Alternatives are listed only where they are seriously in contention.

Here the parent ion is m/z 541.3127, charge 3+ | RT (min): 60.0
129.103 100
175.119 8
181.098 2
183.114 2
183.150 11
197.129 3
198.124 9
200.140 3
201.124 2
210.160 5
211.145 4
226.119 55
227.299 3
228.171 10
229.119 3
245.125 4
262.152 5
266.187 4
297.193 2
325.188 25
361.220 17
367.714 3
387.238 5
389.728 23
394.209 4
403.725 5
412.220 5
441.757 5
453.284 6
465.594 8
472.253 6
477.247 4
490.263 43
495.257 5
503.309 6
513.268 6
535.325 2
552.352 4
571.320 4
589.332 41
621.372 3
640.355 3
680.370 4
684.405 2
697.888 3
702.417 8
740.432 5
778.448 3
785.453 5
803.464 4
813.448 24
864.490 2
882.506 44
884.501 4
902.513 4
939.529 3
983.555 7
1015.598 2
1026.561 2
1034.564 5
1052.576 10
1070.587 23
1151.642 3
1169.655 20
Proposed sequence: KVPQVSTPT[-18.0106]LVEVSR (confidence 0.85)
Modifications: dehydration on T9; Chemical formula: C72H124N20O22; Theoretical neutral mass: 1620.9199 Da; Bond coverage: 12 of 14; Precursor neutral mass: 1620.916 Da; Residues whose order the peaks leave open: K1-V2, P3-Q4
Fragment matches: 226.12 = int PQ, 882.51 = y8, 490.26 = y4, 589.33 = y5, 325.19 = int VPQ, 1070.59 = y10, 1169.66 = y11, 361.22 = y3, 228.17 = b2, 1052.58 = y10-18, 198.12 = int PQ-28, 465.59 = y13^3+, 175.12 = y1, 702.42 = y6, 983.56 = y9, 472.25 = y4-18, 453.28 = b4, 513.27 = int PQVST, 412.22 = int PQVS, 740.43 = b7, 262.15 = y2, 210.16 = b2-18, 785.45 = y7, 441.76 = y8^2+, 552.35 = b5, 571.32 = y5-18, 245.13 = y2-17, 902.51 = b9-18, 211.15 = b2-17, 197.13 = int VP, 640.36 = y12-18^2+, 1151.64 = y11-18, 697.89 = y13^2+, 229.12 = int VE, 621.37 = b6-18, 201.12 = int VE-28, 1015.60 = b10-18, 181.10 = int PT[-18.0106], 684.41 = y6-18, 535.33 = b5-17, 864.49 = y8-18

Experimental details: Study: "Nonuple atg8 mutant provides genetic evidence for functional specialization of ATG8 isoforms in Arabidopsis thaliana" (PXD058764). Sample from Arabidopsis thaliana. Sample conditions: strain: Col-0; material: seedlings, 7-day-old; extract: streptavidin pull-down of biotinylated proteins, on-bead trypsin digest. Enzyme: trypsin. Measured on Orbitrap Exploris 480 (HCD).